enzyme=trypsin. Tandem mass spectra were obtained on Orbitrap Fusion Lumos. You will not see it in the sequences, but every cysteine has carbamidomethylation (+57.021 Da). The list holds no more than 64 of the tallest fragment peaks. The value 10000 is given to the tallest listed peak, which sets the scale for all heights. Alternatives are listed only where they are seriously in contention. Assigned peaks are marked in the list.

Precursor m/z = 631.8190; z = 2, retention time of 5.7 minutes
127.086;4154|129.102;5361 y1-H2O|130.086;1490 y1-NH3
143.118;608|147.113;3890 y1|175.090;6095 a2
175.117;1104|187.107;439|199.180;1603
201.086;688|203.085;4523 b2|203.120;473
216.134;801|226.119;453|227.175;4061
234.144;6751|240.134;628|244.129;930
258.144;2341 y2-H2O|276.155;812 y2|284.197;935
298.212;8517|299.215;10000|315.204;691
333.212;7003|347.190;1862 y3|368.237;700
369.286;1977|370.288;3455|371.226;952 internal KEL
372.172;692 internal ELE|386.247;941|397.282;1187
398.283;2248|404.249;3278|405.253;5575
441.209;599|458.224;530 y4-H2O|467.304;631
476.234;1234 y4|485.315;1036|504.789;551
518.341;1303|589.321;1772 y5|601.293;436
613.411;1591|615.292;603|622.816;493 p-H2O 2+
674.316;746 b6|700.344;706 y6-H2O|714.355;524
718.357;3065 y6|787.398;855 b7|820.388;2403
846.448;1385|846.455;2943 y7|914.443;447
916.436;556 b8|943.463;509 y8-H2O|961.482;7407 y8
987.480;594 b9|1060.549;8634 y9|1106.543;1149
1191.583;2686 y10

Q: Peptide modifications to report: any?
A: No modification to report.

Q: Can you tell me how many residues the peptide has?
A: A total of 11 residues.

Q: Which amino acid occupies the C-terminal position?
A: Lysine, i.e. K.

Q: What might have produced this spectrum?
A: AMVDKELEAEK
Estimated probability: 99%

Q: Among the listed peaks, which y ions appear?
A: y1, y2, y3, y4, y5, y6, y7, y8, y9 and y10.

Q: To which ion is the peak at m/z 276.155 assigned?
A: That peak, m/z 276.155, is y2: the last 2 residues (EK), charge 1+.

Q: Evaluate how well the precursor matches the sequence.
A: Calculated m/z 631.8185 implies an error of +0.8 ppm.

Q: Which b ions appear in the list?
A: b2, b6, b7, b8 and b9.